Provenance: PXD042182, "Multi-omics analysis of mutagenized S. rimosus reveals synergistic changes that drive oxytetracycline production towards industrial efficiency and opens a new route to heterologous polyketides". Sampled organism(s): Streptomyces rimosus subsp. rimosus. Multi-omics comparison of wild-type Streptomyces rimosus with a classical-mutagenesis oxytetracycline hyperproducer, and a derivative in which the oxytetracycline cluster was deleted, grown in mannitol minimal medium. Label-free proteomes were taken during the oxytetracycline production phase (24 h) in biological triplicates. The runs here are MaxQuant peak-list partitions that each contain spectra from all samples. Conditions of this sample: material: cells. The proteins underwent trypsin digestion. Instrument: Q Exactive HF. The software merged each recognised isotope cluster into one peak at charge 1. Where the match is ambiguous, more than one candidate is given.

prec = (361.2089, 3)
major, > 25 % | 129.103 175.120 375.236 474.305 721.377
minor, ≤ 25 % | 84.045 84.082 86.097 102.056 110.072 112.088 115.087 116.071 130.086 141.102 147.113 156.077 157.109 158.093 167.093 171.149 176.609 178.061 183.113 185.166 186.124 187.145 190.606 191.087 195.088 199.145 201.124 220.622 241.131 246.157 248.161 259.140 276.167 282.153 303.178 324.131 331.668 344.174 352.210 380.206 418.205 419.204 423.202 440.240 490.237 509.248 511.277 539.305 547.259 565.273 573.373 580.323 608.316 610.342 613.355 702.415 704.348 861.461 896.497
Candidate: GKGHEVVVTR, 99%
Modifications: none | Chemical formula: C46H80N16O14 | Precursor mass error: +0.8 ppm | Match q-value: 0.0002 | Stretches of unproven order: G1-K2, G3-H4
Interpreted peaks: 175.120 -> y1 | 276.167 -> y2 | 375.236 -> y3 | 474.305 -> y4 | 573.373 -> y5 | 702.415 -> y6 | 896.497 -> y8 | 186.124 -> b2 | 380.206 -> b4 | 190.606 -> b4++ | 509.248 -> b5 | 608.316 -> b6 | 157.109 -> y1-H2O | 158.093 -> y1-NH3 | 259.140 -> y2-NH3 | 440.240 -> y8-NH3++ | 352.210 -> a4 | 580.323 -> a6 | 324.131 -> internal GHE | 423.202 -> internal GHEV | 84.045 -> imm E-H2O | 84.082 -> imm K-NH3 | 102.056 -> imm E | 110.072 -> imm H | 112.088 -> imm R-NH3